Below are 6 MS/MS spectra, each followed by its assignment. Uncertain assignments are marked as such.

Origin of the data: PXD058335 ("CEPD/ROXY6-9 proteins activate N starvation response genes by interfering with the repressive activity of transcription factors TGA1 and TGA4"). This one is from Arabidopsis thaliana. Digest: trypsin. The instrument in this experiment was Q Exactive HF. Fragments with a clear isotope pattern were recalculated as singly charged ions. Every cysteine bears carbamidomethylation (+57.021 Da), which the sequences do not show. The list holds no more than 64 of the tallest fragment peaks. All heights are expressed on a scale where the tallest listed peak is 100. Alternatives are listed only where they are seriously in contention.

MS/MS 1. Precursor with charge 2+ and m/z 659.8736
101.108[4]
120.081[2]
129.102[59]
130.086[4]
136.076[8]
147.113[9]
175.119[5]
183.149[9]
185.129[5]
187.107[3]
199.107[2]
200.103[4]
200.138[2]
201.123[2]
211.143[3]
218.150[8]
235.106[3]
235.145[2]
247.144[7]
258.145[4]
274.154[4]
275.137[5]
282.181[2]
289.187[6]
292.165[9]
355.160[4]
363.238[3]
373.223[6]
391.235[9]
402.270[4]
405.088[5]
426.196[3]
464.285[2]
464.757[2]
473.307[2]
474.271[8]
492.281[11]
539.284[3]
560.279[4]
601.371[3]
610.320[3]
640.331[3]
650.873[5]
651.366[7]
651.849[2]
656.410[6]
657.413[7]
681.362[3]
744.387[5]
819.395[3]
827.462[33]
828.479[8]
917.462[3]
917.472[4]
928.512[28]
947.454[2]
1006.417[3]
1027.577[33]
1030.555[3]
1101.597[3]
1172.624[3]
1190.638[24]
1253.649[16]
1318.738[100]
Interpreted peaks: y1 = 147.113 | y2 = 218.150 | y3 = 289.187 | y4 = 402.270 | y5 = 473.307 | y6 = 601.371 | y8 = 827.462 | y9 = 928.512 | y9^2+ = 464.757 | y10 = 1027.577 | y11 = 1190.638 | b2 = 292.165 | b3 = 391.235 | b4 = 492.281 | b8 = 917.472 | b9 = 1030.555 | b10 = 1101.597 | b11 = 1172.624 | y1-H2O = 129.102 | y1-NH3 = 130.086 | y2-H2O = 200.138 | y2-NH3 = 201.123 | b2-H2O = 274.154 | b2-NH3 = 275.137 | b3-H2O = 373.223 | b4-H2O = 474.271 | a1 = 101.108 | a3 = 363.238 | a4 = 464.285 | precursor-H2O^2+ = 650.873 | precursor-NH3^2+ = 651.366 | precursor = 1318.738 | internal-AL = 185.129 | internal-TP = 199.107 | internal-QA = 200.103 | internal-PEQ = 355.160 | internal-PEQA = 426.196 | internal-PEQAL = 539.284 | internal-PEQALA = 610.320 | immonium Y = 136.076
Best hit: KYVTPEQALAAK, confident, 99%
Calculated mass: 1317.7293 Da
Matched intensity: 80%
Bonds covered: 10 of 11
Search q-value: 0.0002

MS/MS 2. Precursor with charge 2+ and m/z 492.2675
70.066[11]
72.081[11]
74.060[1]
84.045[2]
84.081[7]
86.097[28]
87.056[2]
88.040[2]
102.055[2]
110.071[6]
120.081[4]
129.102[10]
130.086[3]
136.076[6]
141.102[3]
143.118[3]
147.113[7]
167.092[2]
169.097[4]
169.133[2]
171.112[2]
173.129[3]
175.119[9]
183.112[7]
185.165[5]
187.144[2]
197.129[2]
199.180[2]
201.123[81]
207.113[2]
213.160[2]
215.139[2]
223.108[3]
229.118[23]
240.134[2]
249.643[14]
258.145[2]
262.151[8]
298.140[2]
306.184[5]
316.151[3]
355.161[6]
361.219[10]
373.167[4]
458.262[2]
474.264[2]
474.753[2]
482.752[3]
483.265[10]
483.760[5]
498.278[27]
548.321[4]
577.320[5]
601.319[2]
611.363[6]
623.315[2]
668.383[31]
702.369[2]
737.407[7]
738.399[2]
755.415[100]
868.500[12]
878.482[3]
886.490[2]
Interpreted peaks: y1 = 175.119 | y2 = 262.151 | y3 = 361.219 | y4 = 498.278 | y4^2+ = 249.643 | y5 = 611.363 | y5^2+ = 306.184 | y6 = 668.383 | y7 = 755.415 | y8 = 868.500 | b2 = 229.118 | b3 = 316.151 | b4 = 373.167 | b6 = 623.315 | y7-H2O = 737.407 | b3-H2O = 298.140 | b4-H2O = 355.161 | a1 = 88.040 | a2 = 201.123 | precursor-H2O^2+ = 483.265 | internal-GL-CO = 143.118 | internal-GL = 171.112 | internal-LSG-H2O = 240.134 | internal-LSG = 258.145 | immonium V = 72.081 | immonium L/I = 86.097 | immonium H = 110.071
Best hit: DLSGLHVSR, confident, 99%
Calculated mass: 982.5196 Da
Matched intensity: 76%
Bonds covered: 8 of 8
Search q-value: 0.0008

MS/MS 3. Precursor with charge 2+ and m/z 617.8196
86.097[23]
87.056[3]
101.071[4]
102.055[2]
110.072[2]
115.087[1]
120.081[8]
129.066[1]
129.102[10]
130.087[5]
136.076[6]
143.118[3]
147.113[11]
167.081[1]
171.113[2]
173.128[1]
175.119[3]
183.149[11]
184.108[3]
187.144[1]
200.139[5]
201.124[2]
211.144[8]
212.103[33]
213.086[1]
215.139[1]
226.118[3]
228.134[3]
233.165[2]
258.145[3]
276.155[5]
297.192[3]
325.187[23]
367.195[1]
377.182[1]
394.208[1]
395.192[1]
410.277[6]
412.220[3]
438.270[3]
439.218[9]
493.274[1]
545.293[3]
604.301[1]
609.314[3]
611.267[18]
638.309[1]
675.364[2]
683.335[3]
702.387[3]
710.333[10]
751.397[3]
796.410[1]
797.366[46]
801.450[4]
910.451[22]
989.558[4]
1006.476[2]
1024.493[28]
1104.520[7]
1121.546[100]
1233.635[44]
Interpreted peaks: y1 = 147.113 | y2 = 276.155 | y3 = 439.218 | y5 = 611.267 | y6 = 710.333 | y7 = 797.366 | y8 = 910.451 | y9 = 1024.493 | y10 = 1121.546 | b2 = 211.144 | b3 = 325.187 | b4 = 438.270 | y1-H2O = 129.102 | y1-NH3 = 130.087 | y2-H2O = 258.145 | y9-H2O = 1006.476 | y10-NH3 = 1104.520 | a2 = 183.149 | a3 = 297.192 | a4 = 410.277 | internal-IS-CO = 173.128 | internal-PN-CO = 184.108 | internal-NI-CO = 200.139 | internal-IS = 201.124 | internal-PN = 212.103 | internal-NI = 228.134 | internal-PNIS = 412.220 | immonium L/I = 86.097 | immonium N = 87.056 | immonium E = 102.055 | immonium Y = 136.076
Best hit: IPNISVGDYEK, tentative, 50%; IPNLSVGDYEK, tentative, 50%
Mass alone cannot separate the I and L versions.

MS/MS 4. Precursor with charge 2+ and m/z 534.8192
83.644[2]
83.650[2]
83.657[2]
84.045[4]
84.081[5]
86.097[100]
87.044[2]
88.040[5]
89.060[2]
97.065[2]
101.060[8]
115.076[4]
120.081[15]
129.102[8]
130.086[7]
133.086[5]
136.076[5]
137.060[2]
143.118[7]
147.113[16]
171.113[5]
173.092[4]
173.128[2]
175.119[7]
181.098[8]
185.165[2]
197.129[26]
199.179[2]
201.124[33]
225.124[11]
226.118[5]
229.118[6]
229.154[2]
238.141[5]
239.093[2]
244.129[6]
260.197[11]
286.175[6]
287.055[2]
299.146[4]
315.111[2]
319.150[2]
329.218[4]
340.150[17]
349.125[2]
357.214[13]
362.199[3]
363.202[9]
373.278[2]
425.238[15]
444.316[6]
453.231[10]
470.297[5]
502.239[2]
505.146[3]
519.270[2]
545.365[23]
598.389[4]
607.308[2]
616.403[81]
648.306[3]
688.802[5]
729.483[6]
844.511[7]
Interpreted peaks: y1 = 147.113 | y2 = 260.197 | y3 = 373.278 | y4 = 444.316 | y5 = 545.365 | y6 = 616.403 | y7 = 729.483 | y8 = 844.511 | b2 = 225.124 | b3 = 340.150 | b4 = 453.231 | y1-H2O = 129.102 | y1-NH3 = 130.086 | y6-H2O = 598.389 | y9-H2O^2+ = 470.297 | b6-H2O = 607.308 | a1 = 84.045 | a2 = 197.129 | a4 = 425.238 | internal-AT = 173.092 | internal-ID-CO = 201.124 | internal-ATA-H2O = 226.118 | internal-ID = 229.118 | internal-ATA = 244.129 | internal-IAT = 286.175 | internal-IATA = 357.214 | immonium K-NH3 = 84.081 | immonium L/I = 86.097 | immonium D = 88.040
Best hit: (pyro)-QIDIATALIK, confident, 99%
Calculated mass: 1067.6227 Da
Matched intensity: 77%
Bonds covered: 8 of 9
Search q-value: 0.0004

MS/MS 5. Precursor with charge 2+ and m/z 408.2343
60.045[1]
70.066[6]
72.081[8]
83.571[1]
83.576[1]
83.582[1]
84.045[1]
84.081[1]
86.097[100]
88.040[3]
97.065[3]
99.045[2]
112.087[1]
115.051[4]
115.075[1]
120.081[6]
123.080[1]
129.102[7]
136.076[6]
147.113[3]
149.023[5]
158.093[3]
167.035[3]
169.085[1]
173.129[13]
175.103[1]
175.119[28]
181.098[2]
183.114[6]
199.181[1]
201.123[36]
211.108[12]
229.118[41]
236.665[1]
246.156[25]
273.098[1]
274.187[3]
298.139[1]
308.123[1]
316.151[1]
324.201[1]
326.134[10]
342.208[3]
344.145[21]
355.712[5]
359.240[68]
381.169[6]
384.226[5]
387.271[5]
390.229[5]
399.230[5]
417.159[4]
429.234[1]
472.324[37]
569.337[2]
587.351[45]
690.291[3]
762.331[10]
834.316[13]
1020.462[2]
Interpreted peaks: y1 = 175.119 | y3 = 359.240 | y4 = 472.324 | y4^2+ = 236.665 | y5 = 587.351 | b2 = 229.118 | b3 = 344.145 | y1-NH3 = 158.093 | y5-H2O = 569.337 | b2-H2O = 211.108 | b3-H2O = 326.134 | a2 = 201.123 | a3 = 316.151 | precursor-H2O^2+ = 399.230 | immonium V = 72.081 | immonium E-H2O = 84.045 | immonium L/I = 86.097 | immonium D = 88.040 | immonium R-NH3 = 112.087
Best hit: VEDIALR, leaning, 75%

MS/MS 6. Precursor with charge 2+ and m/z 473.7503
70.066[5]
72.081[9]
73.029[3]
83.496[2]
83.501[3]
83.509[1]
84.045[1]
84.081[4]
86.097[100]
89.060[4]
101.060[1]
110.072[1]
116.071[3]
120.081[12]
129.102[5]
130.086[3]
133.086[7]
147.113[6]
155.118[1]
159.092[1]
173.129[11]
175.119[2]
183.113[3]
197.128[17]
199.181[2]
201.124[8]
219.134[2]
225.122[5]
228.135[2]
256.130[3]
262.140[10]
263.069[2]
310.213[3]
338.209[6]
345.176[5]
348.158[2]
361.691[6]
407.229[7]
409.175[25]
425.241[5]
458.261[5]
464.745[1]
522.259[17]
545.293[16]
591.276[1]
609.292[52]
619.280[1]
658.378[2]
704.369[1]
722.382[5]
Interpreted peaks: y1 = 147.113 | y2 = 262.140 | y3 = 409.175 | y4 = 522.259 | y5 = 609.292 | y6 = 722.382 | y6^2+ = 361.691 | b2 = 225.122 | b3 = 338.209 | b4 = 425.241 | y1-H2O = 129.102 | y1-NH3 = 130.086 | y3-CH4SO = 345.176 | y4-CH4SO = 458.261 | y5-CH4SO = 545.293 | y5-H2O = 591.276 | y6-CH4SO = 658.378 | y6-H2O = 704.369 | b4-H2O = 407.229 | a1 = 84.045 | a2 = 197.128 | a3 = 310.213 | precursor-H2O^2+ = 464.745 | internal-LS-CO = 173.129 | internal-LS-H2O = 183.113 | internal-LS = 201.124 | internal-M(ox)D = 263.069 | internal-SIM(ox) = 348.158 | immonium K-NH3 = 84.081 | immonium L/I = 86.097
Best hit: (pyro)-QLLSIM(ox)DK, confident, 99%
Calculated mass: 945.4841 Da
Matched intensity: 84%
Bonds covered: 6 of 7
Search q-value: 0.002